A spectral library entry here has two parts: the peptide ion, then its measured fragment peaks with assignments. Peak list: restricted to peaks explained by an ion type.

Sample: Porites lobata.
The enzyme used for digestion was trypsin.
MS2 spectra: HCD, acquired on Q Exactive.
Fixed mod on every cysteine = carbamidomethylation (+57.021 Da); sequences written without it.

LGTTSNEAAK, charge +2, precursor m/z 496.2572
74.061 ... 15 = immonium T
84.045 ... 10 = immonium E-H2O
84.081 ... 12 = immonium K-NH3
86.097 ... 100 = immonium L/I
102.055 ... 4 = immonium E
129.102 ... 16 = y1-H2O
130.086 ... 10 = y1-NH3
143.118 ... 8 = a2
147.113 ... 18 = y1
159.077 ... 7 = internal-GT
171.113 ... 26 = b2
175.108 ... 5 = internal-TT-CO
185.092 ... 5 = internal-TT-H2O
189.087 ... 2 = internal-TS
202.082 ... 2 = internal-SN
203.103 ... 4 = internal-TT
218.150 ... 9 = y2
254.150 ... 2 = b3-H2O
272.160 ... 5 = b3
289.187 ... 7 = y3
355.198 ... 3 = b4-H2O
360.679 ... 2 = y7^2+
402.197 ... 4 = y8-H2O^2+
418.228 ... 2 = y4
430.709 ... 34 = y9-H2O^2+
487.251 ... 14 = parent-H2O^2+
532.271 ... 4 = y5
619.305 ... 21 = y6
720.353 ... 16 = y7
821.399 ... 8 = y8
860.410 ... 8 = y9-H2O
878.421 ... 15 = y9
Probability correct: 0.99